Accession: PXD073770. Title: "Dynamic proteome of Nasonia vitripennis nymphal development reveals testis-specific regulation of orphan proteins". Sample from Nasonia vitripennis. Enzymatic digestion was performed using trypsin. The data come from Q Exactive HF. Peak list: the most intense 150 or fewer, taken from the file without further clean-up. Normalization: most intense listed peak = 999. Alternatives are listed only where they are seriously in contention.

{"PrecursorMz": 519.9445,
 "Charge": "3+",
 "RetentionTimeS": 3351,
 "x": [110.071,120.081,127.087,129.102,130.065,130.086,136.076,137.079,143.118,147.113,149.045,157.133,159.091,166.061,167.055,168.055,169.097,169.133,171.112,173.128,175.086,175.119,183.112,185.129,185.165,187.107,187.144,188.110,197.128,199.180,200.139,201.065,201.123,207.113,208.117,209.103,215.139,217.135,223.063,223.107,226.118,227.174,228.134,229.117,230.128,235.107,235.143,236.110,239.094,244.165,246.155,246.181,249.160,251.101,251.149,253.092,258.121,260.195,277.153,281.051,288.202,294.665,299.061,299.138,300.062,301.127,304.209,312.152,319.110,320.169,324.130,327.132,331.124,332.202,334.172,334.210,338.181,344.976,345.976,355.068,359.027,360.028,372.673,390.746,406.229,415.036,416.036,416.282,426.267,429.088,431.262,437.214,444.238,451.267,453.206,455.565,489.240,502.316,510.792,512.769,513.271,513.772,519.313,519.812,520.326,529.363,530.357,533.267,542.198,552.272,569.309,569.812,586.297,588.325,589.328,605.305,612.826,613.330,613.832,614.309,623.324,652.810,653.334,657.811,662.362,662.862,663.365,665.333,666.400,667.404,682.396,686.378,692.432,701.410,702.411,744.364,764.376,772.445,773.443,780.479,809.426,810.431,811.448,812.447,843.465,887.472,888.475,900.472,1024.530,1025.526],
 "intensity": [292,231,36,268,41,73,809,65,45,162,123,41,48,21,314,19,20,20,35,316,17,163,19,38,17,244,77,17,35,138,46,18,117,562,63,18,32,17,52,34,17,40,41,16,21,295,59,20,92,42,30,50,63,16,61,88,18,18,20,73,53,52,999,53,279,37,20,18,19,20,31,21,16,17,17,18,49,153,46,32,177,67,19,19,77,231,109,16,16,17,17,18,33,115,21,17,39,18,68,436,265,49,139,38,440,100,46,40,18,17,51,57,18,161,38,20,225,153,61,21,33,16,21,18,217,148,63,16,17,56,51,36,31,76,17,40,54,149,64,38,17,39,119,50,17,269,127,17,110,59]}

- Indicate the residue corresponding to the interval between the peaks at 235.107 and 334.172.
  The interval measures 99.065 and matches valine (V), residue mass 99.068.

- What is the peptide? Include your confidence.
  - AYVSIHDAIHYLR (very strong, 99%)

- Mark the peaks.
  110.071 (imm(H)) | 136.076 (imm(Y)) | 137.079 (imm(Y)+i) | 175.119 (y1) | 207.113 (a2) | 208.117 (a2+i) | 235.107 (b2) | 236.110 (b2+i) | 288.202 (y2) | 294.665 (y4^2) | 320.169 (internal SIH-H2O) | 324.130 (internal HDA) | 334.172 (b3) | 338.181 (internal SIH) | 437.214 (internal IHDA) | 444.238 (y7^2) | 451.267 (y3) | 453.206 (internal SIHD) | 512.769 (y8^2) | 513.271 (y8^2+i) | 513.772 (y8^2+2i) | 569.309 (y9^2) | 569.812 (y9^2+i) | 588.325 (y4) | 589.328 (y4+i) | 612.826 (y10^2) | 613.330 (y10^2+i) | 613.832 (y10^2+2i) | 653.334 (b6-H2O) | 662.362 (y11^2) | 662.862 (y11^2+i) | 663.365 (y11^2+2i) | 701.410 (y5) | 702.411 (y5+i) | 772.445 (y6) | 773.443 (y6+i) | 887.472 (y7) | 888.475 (y7+i) | 1024.530 (y8) | 1025.526 (y8+i)